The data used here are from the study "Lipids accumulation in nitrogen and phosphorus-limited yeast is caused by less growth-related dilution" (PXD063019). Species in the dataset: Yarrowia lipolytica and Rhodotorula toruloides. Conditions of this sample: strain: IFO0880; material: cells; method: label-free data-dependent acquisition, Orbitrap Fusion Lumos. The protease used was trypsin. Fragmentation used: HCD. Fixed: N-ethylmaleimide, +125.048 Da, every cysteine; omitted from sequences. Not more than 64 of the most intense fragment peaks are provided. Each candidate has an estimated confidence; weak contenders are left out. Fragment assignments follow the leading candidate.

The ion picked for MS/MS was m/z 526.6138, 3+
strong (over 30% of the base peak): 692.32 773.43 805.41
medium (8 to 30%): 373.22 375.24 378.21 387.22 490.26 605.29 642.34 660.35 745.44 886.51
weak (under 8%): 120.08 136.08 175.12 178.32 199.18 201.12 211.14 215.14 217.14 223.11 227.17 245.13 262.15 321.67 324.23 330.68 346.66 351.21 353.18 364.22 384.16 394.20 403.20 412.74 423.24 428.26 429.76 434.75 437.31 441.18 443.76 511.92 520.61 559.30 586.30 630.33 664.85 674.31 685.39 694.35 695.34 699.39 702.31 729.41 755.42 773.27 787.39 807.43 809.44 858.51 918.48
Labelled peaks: 175.12 -> y1 +R | 262.15 -> y2 +S | 375.24 -> y3 +L | 490.26 -> y4 +D | 605.29 -> y5 +D | 692.32 -> y6 +S | 346.66 -> y6 2+ | 805.41 -> y7 +L | 403.20 -> y7 2+ | 918.48 -> y8 +L | 559.30 -> b5 | 660.35 -> b6 +T | 330.68 -> b6 2+ | 773.43 -> b7 +L | 387.22 -> b7 2+ | 886.51 -> b8 +L | 443.76 -> b8 2+ | 674.31 -> y6-H2O | 787.39 -> y7-H2O | 394.20 -> y7-H2O 2+ | 642.34 -> b6-H2O | 321.67 -> b6-H2O 2+ | 755.42 -> b7-H2O | 378.21 -> b7-H2O 2+ | 434.75 -> b8-H2O 2+ | 745.44 -> a7 | 858.51 -> a8 | 520.61 -> precursor-H2O 3+ | 199.18 -> int LL-CO | 201.12 -> int LS | 215.14 -> int TL | 217.14 -> int PF-CO | 227.17 -> int LL | 245.13 -> int PF | 120.08 -> Imm-F
Candidate: TGRPFTLLSDDLSR
Reliability: very strong, 99%
Mods: none
Molecular formula: C68H112N20O23
Mass error: -0.9 ppm
Intensity explained: 80%
Backbone bonds with an ion: 9 of 13
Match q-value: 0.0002